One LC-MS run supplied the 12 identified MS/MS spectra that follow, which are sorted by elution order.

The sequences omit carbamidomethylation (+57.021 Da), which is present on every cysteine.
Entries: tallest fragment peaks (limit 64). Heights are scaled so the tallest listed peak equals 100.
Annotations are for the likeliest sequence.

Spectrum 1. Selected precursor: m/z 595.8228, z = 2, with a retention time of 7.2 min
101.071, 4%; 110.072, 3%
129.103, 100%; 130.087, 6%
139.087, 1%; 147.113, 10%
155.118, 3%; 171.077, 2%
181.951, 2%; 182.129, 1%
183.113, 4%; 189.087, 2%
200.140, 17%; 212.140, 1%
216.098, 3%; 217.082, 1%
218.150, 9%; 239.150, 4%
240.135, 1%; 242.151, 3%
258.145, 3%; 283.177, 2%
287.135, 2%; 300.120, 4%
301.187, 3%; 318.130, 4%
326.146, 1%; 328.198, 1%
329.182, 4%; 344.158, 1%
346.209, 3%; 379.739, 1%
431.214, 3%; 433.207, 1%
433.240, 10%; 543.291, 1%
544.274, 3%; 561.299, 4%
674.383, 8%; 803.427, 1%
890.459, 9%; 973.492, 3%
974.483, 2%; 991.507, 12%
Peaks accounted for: y1 at 147.11 | y2 at 218.15 | y3 at 346.21 | y4 at 433.24 | y5 at 561.30 | y6 at 674.38 | y7 at 803.43 | y8 at 890.46 | y9 at 991.51 | b2 at 200.14 | b3 at 301.19 | b9 at 973.49 | y1-H2O at 129.10 | y1-NH3 at 130.09 | y3-H2O at 328.20 | y3-NH3 at 329.18 | y5-H2O at 543.29 | y5-NH3 at 544.27 | y9-NH3 at 974.48 | b2-H2O at 182.13 | b2-NH3 at 183.11 | b3-H2O at 283.18 | internal TS-H2O at 171.08 | internal TS at 189.09 | internal QS at 216.10 | internal SE at 217.08 | internal IQ at 242.15 | internal SQA at 287.14 | internal TSE-H2O at 300.12 | internal TSE at 318.13 | internal QSQ-H2O at 326.15 | internal QSQ at 344.16 | internal TSEI at 431.21 | imm Q at 101.07
Best match: AKTSEIQSQAK, 0.99
Mods: none; Monoisotopic mass: 1189.6303 Da; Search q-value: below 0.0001; Observed mass: 1189.631 Da

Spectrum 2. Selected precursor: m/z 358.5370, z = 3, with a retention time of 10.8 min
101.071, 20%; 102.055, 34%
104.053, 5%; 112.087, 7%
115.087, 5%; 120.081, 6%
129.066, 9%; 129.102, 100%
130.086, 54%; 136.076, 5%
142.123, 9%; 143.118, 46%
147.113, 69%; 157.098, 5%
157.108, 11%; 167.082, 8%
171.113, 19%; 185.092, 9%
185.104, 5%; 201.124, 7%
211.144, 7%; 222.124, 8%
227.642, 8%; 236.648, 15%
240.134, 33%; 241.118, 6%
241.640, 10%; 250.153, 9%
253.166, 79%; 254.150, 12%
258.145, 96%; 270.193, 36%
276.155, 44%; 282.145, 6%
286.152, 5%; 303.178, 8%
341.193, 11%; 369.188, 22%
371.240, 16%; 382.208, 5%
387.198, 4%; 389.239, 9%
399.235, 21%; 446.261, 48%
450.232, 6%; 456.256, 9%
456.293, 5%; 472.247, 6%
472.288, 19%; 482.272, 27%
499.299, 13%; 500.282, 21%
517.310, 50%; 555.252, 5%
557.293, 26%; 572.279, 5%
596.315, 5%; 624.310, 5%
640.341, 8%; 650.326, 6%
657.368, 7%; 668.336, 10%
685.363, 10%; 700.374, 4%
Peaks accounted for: y1 at 147.11 | y2 at 276.16 | y3 at 389.24 | y4 at 446.26 | b2 at 270.19 | b3 at 399.24 | b4 at 500.28 | b6 at 685.36 | y1-H2O at 129.10 | y1-NH3 at 130.09 | y2-H2O at 258.15 | y5-NH3 at 557.29 | y8-NH3++ at 472.25 | b2-NH3 at 253.17 | b3-NH3 at 382.21 | b4-H2O at 482.27 | b4-H2O++ at 241.64 | b6-NH3 at 668.34 | a3 at 371.24 | a4 at 472.29 | a6 at 657.37 | internal GI-CO at 143.12 | internal GI at 171.11 | internal RE at 286.15 | internal RET-H2O at 369.19 | internal RET at 387.20 | imm Q at 101.07 | imm E at 102.06 | imm R-NH3 at 112.09
Best match: LRETQGIEK, 0.99
Mods: none; Monoisotopic mass: 1072.5877 Da; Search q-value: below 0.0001; Observed mass: 1072.589 Da

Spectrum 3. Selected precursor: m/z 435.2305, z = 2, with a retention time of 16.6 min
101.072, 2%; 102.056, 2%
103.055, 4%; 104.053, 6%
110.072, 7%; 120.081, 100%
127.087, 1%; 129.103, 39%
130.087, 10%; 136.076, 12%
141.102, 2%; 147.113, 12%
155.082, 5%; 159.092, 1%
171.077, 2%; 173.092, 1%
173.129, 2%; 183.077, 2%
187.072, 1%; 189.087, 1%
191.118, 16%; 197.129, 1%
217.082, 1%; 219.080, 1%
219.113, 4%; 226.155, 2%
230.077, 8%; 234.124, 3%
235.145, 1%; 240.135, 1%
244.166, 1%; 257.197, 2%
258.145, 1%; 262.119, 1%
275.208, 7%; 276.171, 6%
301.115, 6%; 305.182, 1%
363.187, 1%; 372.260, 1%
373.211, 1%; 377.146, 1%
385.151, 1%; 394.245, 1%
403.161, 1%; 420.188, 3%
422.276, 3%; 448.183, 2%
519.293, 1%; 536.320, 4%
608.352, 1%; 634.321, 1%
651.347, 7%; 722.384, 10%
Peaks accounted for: y1 at 147.11 | y2 at 275.21 | y3 at 422.28 | y4 at 536.32 | y5 at 651.35 | y6 at 722.38 | b2 at 219.11 | b4 at 448.18 | y1-H2O at 129.10 | y1-NH3 at 130.09 | y2-H2O at 257.20 | y4-NH3 at 519.29 | y5-NH3 at 634.32 | a2 at 191.12 | a4 at 420.19 | internal AD at 187.07 | internal DN at 230.08 | internal NF-CO at 234.12 | internal NF at 262.12 | internal FK at 276.17 | internal ADN at 301.12 | internal DNF at 377.15 | imm F at 120.08
Best match: FADNFKK, 0.99
Mods: none; Monoisotopic mass: 868.4443 Da; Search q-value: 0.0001; Observed mass: 868.446 Da

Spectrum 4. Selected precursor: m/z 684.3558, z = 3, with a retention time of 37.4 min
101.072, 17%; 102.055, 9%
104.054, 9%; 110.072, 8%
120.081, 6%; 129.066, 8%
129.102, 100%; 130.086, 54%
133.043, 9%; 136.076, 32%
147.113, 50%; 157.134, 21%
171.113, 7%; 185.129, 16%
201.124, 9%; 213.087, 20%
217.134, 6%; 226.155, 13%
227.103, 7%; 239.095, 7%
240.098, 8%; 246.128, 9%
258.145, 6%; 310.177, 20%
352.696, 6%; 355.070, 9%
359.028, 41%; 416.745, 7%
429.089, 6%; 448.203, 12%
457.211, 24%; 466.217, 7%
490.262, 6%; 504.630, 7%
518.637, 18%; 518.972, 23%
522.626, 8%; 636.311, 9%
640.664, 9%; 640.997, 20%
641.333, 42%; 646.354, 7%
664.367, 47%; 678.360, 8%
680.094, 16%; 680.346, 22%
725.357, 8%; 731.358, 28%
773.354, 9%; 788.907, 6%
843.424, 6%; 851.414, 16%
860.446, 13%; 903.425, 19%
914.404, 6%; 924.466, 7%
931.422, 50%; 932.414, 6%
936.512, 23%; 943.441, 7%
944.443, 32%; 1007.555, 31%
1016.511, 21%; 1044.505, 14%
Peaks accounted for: y1 at 147.11 | y6 at 664.37 | y9 at 936.51 | y10 at 1007.56 | b7 at 773.35 | b9 at 931.42 | b9++ at 466.22 | b10 at 1044.51 | y1-H2O at 129.10 | y1-NH3 at 130.09 | y6-H2O at 646.35 | b2-NH3 at 240.10 | b9-NH3 at 914.40 | b9-H2O++ at 457.21 | b17-NH3++ at 851.41 | a1 at 101.07 | a9 at 903.43 | a10 at 1016.51 | parent-H2O+++ at 678.36 | imm E at 102.06 | imm F at 120.08
Best match: QQRGSSETGLAGSKPFSSVK, 0.90
Mods: none; Monoisotopic mass: 2050.0443 Da; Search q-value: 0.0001; Observed mass: 2050.046 Da

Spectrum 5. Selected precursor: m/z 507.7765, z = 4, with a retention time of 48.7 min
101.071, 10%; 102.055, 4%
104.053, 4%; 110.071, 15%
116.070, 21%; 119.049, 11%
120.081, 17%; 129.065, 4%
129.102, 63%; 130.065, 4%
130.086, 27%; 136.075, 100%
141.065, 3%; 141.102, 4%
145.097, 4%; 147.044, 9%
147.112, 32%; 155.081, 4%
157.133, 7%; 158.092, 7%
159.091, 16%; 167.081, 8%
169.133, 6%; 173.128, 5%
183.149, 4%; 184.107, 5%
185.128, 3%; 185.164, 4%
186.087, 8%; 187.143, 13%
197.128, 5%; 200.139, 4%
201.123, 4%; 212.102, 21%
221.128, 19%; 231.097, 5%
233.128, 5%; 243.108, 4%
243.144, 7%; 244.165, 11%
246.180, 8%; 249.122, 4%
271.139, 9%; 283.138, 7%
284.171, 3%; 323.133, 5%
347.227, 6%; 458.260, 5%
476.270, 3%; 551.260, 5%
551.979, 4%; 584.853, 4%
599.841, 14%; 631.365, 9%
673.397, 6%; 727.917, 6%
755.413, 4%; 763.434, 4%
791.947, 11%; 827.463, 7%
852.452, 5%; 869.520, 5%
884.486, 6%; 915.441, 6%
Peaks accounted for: y1 at 147.11 | y2 at 246.18 | y3 at 347.23 | y4 at 476.27 | y10++ at 599.84 | y13++ at 727.92 | y14++ at 763.43 | y15++ at 791.95 | y16++ at 827.46 | y16+++ at 551.98 | y17++ at 884.49 | y1-H2O at 129.10 | y1-NH3 at 130.09 | y4-H2O at 458.26 | a2 at 233.13 | internal GAG at 186.09 | internal NAG at 243.11 | internal PNA at 283.14 | imm Q at 101.07 | imm E at 102.06 | imm Y at 136.08
Best match: YPNAGAGAKPREQVLETVK, 0.99
Mods: none; Monoisotopic mass: 2027.0800 Da; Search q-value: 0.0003; Observed mass: 2027.077 Da

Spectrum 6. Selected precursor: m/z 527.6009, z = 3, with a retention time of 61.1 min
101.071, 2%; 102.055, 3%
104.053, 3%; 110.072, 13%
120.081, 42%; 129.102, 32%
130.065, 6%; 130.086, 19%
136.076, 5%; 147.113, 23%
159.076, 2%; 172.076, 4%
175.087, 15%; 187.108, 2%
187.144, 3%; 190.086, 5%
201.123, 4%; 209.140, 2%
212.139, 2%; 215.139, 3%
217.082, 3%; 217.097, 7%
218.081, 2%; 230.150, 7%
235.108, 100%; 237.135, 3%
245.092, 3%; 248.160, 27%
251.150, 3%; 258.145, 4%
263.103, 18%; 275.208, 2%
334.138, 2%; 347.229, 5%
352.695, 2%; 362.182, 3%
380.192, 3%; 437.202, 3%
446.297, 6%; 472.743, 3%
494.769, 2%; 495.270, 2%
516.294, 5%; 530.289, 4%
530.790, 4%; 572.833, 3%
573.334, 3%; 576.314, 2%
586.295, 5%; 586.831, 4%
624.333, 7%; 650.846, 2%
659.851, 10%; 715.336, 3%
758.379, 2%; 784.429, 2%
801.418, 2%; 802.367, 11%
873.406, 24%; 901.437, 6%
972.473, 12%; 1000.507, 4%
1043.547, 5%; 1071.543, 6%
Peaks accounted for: y1 at 147.11 | y2 at 248.16 | y3 at 347.23 | y4 at 446.30 | y9++ at 516.29 | y11++ at 624.33 | y12++ at 659.85 | b2 at 263.10 | b3 at 334.14 | y1-H2O at 129.10 | y1-NH3 at 130.09 | y2-H2O at 230.15 | y4-NH3++ at 215.14 | y12-H2O++ at 650.85 | b2-H2O at 245.09 | a2 at 235.11 | internal AS at 159.08 | internal VT at 201.12 | internal SE at 217.08 | imm Q at 101.07 | imm E at 102.06 | imm F at 120.08
Best match: DFASESRVQDVVTK, 0.99
Mods: none; Monoisotopic mass: 1579.7842 Da; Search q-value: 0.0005; Observed mass: 1579.781 Da

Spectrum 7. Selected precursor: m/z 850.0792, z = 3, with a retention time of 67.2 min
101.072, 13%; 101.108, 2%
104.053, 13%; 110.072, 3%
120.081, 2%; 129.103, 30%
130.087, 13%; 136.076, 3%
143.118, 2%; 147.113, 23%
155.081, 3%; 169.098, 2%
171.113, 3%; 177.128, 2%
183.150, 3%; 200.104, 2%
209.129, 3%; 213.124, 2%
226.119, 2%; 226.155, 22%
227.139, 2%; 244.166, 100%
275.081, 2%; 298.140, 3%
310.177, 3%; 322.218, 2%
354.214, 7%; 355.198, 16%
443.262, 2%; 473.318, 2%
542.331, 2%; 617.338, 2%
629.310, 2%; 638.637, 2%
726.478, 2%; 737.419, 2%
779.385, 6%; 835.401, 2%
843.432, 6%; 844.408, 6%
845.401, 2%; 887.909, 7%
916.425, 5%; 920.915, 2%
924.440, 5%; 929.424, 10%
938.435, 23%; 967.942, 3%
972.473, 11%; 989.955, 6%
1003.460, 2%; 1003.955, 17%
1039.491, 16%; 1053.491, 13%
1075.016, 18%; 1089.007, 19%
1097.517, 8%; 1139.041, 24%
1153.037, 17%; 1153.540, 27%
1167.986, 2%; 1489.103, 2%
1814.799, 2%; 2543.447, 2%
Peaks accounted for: y1 at 147.11 | y2 at 244.17 | y4 at 443.26 | y5 at 542.33 | y17++ at 924.44 | b9 at 843.43 | b10 at 972.47 | b12++ at 629.31 | b15++ at 779.39 | b17++ at 887.91 | b18++ at 938.44 | b19++ at 1003.96 | b20++ at 1053.49 | b21++ at 1089.01 | b22++ at 1153.04 | y1-H2O at 129.10 | y1-NH3 at 130.09 | y2-H2O at 226.16 | y2-NH3 at 227.14 | y3-H2O at 354.21 | y3-NH3 at 355.20 | b3-H2O at 298.14 | b18-H2O++ at 929.42 | parent-NH3+++ at 844.41 | internal VA-CO at 143.12 | internal VA at 171.11 | internal AQ at 200.10 | internal QP at 226.12 | internal NC at 275.08 | imm Q at 101.07 | imm K at 101.11 | imm M at 104.05 | b22++ iso1 at 1153.54
Best match: [Acetyl]-SVSARSAAAEERSVNCGTMVAQPK, 0.99
Mods: acetylation on the N-terminus; Monoisotopic mass: 2547.2170 Da; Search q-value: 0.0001; Observed mass: 2547.216 Da

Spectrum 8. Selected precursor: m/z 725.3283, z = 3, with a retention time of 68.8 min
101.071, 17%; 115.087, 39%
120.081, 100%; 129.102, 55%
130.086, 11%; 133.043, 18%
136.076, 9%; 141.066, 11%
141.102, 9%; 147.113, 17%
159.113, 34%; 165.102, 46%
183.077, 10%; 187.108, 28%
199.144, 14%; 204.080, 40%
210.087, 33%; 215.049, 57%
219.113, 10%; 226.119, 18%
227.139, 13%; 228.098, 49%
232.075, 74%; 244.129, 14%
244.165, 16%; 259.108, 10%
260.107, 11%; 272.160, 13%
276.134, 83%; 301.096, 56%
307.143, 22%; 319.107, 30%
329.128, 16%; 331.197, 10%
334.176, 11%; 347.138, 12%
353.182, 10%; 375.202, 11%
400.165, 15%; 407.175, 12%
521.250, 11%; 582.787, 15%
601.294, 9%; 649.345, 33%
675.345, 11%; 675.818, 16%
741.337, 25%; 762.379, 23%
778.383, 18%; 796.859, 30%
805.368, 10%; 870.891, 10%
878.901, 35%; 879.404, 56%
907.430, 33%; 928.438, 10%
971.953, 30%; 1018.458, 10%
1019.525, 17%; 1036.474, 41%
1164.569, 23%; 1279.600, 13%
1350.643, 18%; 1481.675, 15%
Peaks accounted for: y1 at 147.11 | y2 at 307.14 | y5 at 649.35 | y6 at 778.38 | y7 at 907.43 | y8 at 1036.47 | y9 at 1164.57 | y9++ at 582.79 | y10 at 1279.60 | y11++ at 675.82 | y12 at 1481.68 | y12++ at 741.34 | y13++ at 805.37 | y14++ at 878.90 | y15++ at 928.44 | y16++ at 971.95 | b2 at 232.08 | b3 at 319.11 | y1-H2O at 129.10 | y1-NH3 at 130.09 | y8-H2O at 1018.46 | y13-NH3++ at 796.86 | b3-H2O at 301.10 | b4-H2O at 400.17 | a2 at 204.08 | internal SV-CO at 159.11 | internal SV at 187.11 | internal DK at 244.13 | internal QM at 260.11 | internal FQ at 276.13 | internal CSV-H2O at 329.13 | internal SVF at 334.18 | internal CSV at 347.14 | internal VFQ at 375.20 | internal FQM at 407.18 | imm Q at 101.07 | imm F at 120.08 | imm C(cam) at 133.04 | y14++ iso1 at 879.40
Best match: ACSVFQMADKEEESRVCK, 0.99
Mods: only the fixed ones; Monoisotopic mass: 2172.9602 Da; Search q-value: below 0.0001; Observed mass: 2172.963 Da

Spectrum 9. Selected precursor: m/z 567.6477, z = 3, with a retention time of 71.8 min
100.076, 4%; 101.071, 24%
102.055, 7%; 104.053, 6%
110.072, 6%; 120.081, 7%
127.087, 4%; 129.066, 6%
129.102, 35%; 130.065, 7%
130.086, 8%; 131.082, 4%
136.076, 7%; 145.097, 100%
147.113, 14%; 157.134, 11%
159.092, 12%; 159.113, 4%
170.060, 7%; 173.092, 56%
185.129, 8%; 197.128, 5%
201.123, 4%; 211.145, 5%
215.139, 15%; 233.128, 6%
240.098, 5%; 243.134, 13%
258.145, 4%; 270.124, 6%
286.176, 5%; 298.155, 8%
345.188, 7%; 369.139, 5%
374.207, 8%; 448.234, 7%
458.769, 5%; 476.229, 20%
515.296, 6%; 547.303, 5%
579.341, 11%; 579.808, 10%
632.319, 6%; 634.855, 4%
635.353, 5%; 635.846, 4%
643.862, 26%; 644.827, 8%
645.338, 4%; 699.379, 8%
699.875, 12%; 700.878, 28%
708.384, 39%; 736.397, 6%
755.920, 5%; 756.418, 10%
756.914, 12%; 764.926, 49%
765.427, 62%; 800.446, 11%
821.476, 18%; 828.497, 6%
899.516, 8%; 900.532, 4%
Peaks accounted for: y1 at 147.11 | y7++ at 458.77 | y9++ at 579.34 | y10++ at 643.86 | y11++ at 708.38 | y12++ at 764.93 | y13++ at 800.45 | b2 at 173.09 | b3 at 286.18 | y1-H2O at 129.10 | y1-NH3 at 130.09 | y2-H2O at 258.15 | y10-H2O++ at 634.86 | y11-H2O++ at 699.38 | y11-NH3++ at 699.88 | y12-H2O++ at 755.92 | y12-NH3++ at 756.42 | a2 at 145.10 | internal AL-CO at 157.13 | internal AL at 185.13 | internal LS at 201.12 | internal LE-CO at 215.14 | internal LE at 243.13 | imm Q at 101.07 | imm E at 102.06 | y10-H2O++ iso1 at 635.35 | y12-NH3++ iso1 at 756.91 | y12++ iso1 at 765.43
Best match: TALEEQLSRLQREK, 0.99
Mods: none; Monoisotopic mass: 1699.9217 Da; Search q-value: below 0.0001; Observed mass: 1699.921 Da

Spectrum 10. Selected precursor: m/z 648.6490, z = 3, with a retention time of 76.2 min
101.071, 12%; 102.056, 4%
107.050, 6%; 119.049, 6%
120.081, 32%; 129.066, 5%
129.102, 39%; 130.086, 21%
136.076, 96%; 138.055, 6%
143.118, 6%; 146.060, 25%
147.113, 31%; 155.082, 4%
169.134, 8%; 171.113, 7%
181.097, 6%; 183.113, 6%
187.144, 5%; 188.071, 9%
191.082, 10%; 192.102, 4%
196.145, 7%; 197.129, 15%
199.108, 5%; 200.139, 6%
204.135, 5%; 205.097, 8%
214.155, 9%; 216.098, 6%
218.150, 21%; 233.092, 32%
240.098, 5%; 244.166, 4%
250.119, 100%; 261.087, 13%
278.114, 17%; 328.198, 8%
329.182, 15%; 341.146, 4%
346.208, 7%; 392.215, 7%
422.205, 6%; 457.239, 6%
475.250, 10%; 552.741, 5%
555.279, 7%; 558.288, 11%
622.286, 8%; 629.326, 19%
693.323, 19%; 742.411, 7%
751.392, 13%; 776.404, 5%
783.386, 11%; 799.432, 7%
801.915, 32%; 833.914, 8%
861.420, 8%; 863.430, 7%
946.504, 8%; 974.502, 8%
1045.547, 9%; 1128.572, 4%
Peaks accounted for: y1 at 147.11 | y2 at 218.15 | y3 at 346.21 | y4 at 475.25 | y5 at 622.29 | y6 at 693.32 | y8 at 863.43 | y14++ at 783.39 | y15++ at 833.91 | b2 at 278.11 | y1-H2O at 129.10 | y1-NH3 at 130.09 | y2-H2O at 200.14 | y3-H2O at 328.20 | y3-NH3 at 329.18 | y4-H2O at 457.24 | y5-CH4SO at 558.29 | y6-CH4SO at 629.33 | y7-CH4SO at 742.41 | y8-CH4SO at 799.43 | y9-CH4SO at 946.50 | y14-CH4SO++ at 751.39 | y15-CH4SO++ at 801.92 | b2-NH3 at 261.09 | a2 at 250.12 | internal GL-CO at 143.12 | internal GL at 171.11 | internal FG at 205.10 | imm Q at 101.07 | imm E at 102.06 | imm F at 120.08 | imm Y at 136.08
Best match: NYTGDRLNFGLAM[Oxidation]EQAK, 0.99
Mods: oxidation on M13; Monoisotopic mass: 1942.9207 Da; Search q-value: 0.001; Observed mass: 1942.925 Da

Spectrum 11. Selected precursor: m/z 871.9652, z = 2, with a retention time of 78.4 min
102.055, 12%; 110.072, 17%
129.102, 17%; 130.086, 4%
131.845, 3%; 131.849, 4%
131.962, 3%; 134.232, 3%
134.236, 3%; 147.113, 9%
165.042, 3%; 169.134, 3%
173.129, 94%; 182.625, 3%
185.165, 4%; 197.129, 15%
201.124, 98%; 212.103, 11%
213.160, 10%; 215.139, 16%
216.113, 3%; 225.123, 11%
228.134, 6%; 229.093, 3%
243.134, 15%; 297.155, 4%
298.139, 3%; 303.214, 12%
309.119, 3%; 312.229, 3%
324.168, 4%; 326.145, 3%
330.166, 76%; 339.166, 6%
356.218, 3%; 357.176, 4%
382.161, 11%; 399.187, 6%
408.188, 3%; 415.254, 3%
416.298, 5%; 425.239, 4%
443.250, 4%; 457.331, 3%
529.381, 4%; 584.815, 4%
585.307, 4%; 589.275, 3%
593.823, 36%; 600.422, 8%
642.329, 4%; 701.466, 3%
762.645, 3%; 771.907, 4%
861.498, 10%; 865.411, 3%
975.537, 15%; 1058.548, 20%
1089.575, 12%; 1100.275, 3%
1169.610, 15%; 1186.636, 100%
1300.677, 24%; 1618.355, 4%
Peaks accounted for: y1 at 147.11 | y2 at 303.21 | y3 at 416.30 | y4 at 529.38 | y5 at 600.42 | y6 at 701.47 | y7 at 861.50 | y8 at 975.54 | y9 at 1089.58 | y10 at 1186.64 | y10++ at 593.82 | y11 at 1300.68 | y13++ at 771.91 | b2 at 201.12 | b3 at 330.17 | b4 at 443.25 | y1-H2O at 129.10 | y1-NH3 at 130.09 | y10-NH3 at 1169.61 | y10-H2O++ at 584.82 | y10-NH3++ at 585.31 | y11-NH3++ at 642.33 | b4-H2O at 425.24 | b8-NH3 at 865.41 | a2 at 173.13 | a4 at 415.25 | internal NP at 212.10 | internal LE-CO at 215.14 | internal LE-H2O at 225.12 | internal LN at 228.13 | internal NN at 229.09 | internal LE at 243.13 | internal NPN at 326.15 | internal ELN-H2O at 339.17 | internal LEL at 356.22 | internal ELN at 357.18 | imm E at 102.06
Best match: SLELNPNNCTALLRK, 0.99
Mods: only the fixed ones; Monoisotopic mass: 1741.9145 Da; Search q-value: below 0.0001; Observed mass: 1741.916 Da

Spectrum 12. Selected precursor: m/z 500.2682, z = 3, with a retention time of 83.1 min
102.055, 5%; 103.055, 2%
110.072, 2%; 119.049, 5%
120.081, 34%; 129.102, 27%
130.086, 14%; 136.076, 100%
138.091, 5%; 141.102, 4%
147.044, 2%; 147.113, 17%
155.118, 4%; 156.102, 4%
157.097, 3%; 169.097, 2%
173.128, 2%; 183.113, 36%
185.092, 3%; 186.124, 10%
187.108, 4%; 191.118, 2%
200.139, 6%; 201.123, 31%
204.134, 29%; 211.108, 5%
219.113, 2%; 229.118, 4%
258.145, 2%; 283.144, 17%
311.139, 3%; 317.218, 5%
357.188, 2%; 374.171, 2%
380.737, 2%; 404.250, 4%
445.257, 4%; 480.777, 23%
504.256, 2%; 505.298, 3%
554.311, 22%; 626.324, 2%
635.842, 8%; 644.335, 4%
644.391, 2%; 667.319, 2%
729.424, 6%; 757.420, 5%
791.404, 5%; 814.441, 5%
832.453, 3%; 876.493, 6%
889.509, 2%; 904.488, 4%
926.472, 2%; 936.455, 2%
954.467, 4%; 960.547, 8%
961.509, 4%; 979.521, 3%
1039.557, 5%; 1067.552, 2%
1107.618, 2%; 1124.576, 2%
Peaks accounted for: y1 at 147.11 | y2 at 204.13 | y3 at 317.22 | y4 at 404.25 | y5 at 505.30 | y7++ at 380.74 | y8 at 889.51 | y8++ at 445.26 | y9 at 960.55 | y9++ at 480.78 | y10 at 1107.62 | y10++ at 554.31 | y11++ at 635.84 | b2 at 229.12 | y1-H2O at 129.10 | y1-NH3 at 130.09 | y2-H2O at 186.12 | y2-NH3 at 187.11 | b2-H2O at 211.11 | b3-H2O at 374.17 | a1 at 102.06 | a2 at 201.12 | internal FA-CO at 191.12 | internal FA at 219.11 | internal SLG at 258.15 | internal YF-CO at 283.14 | internal YF at 311.14 | internal AER at 357.19 | internal FAER at 504.26 | imm F at 120.08 | imm Y at 136.08
Best match: EVYFAERVTSLGK, 0.99
Mods: none; Monoisotopic mass: 1497.7827 Da; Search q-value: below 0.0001; Observed mass: 1497.783 Da

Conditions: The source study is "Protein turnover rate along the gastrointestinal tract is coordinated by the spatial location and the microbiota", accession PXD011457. The sample comes from Mus musculus. The study measures protein turnover and expression of intestinal epithelial cell proteins in mice by in vivo stable isotope labelling over time. Five intestinal segments are compared, and germ-free mice are compared with conventionally raised mice. Experimental condition: fraction: SAX fraction pH 11. Proteolysis was carried out with trypsin. Note that fragmentation was by HCD.